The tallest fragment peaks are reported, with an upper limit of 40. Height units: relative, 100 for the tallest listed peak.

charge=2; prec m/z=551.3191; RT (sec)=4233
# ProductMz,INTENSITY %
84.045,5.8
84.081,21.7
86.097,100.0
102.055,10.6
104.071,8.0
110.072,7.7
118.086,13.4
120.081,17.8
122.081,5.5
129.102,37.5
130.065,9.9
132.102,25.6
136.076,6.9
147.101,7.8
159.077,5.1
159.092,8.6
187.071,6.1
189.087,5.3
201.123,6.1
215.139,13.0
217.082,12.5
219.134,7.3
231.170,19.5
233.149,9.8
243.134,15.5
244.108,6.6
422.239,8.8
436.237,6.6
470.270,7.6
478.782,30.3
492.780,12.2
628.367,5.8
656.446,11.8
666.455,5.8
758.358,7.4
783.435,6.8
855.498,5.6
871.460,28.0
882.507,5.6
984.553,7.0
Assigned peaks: y1 118.086, y2 231.170, b5 628.367, b7 871.460, b7++ 436.237, b8 984.553, b8++ 492.780, imm. E-H2O 84.045, imm. K-NH3 84.081, imm. L/I 86.097, imm. E 102.055, imm. W 159.092
Likeliest peptide: KEKLEGWLV
How sure: 0.90
PTMs: none | Explained intensity: 44% | Bonds covered: 3 of 8 | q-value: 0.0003 | From protein: DNA-directed RNA polymerase I subunit RPA2 (POLR1B, Q9H9Y6) | Residues: 386-394

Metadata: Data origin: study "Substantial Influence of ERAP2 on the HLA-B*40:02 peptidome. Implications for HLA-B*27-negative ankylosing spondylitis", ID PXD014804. The material is from Homo sapiens. Take into account that no protease digestion was applied to these peptides. Setup: Q Exactive, HCD.